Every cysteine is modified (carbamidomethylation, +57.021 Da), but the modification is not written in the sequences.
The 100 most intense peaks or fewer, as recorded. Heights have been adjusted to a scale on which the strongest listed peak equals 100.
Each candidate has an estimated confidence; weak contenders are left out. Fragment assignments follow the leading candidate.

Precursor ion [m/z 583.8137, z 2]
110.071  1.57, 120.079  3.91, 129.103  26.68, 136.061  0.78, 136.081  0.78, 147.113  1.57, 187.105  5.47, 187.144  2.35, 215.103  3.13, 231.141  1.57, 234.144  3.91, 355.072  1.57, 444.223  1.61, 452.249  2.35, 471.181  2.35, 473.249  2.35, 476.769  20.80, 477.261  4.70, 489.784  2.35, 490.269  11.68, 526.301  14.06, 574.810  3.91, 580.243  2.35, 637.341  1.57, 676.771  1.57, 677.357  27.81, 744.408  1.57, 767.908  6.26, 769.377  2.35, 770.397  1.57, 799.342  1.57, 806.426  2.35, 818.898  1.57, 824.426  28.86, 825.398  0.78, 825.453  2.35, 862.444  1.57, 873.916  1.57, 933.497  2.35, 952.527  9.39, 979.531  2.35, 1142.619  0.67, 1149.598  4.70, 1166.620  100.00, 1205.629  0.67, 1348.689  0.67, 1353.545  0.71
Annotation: y(1) = 147.113 | y(2) = 234.144 | y(4) = 452.249 | y(6) = 677.357 | y(7) = 824.426 | y(8) = 952.527 | y(8)²⁺ = 476.769 | y(9)²⁺ = 526.301 | b(2) = 215.103 | b(4) = 490.269 | b(7) = 862.444 | b(8) = 933.497 | y(1)-H2O = 129.103 | y(7)-H2O = 806.426 | b(4)-NH3 = 473.249 | a(2) = 187.105 | parent-H2O²⁺ = 574.810 | parent = 1166.620 | internal PQFA = 444.223 | imm(F) = 120.079
Possible identities:
* DVKFPQFASK (prob. 99%)
Precursor error: -0.3 ppm; Bonds covered: 8 of 9; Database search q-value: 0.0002; Observed mass: 1165.613 Da; Residues whose order the peaks leave open: P5-Q6

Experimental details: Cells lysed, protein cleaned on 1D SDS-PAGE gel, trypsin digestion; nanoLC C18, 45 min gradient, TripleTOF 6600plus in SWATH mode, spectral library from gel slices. Proteolytic enzyme: trypsin. Instrument used: TripleTOF 6600+.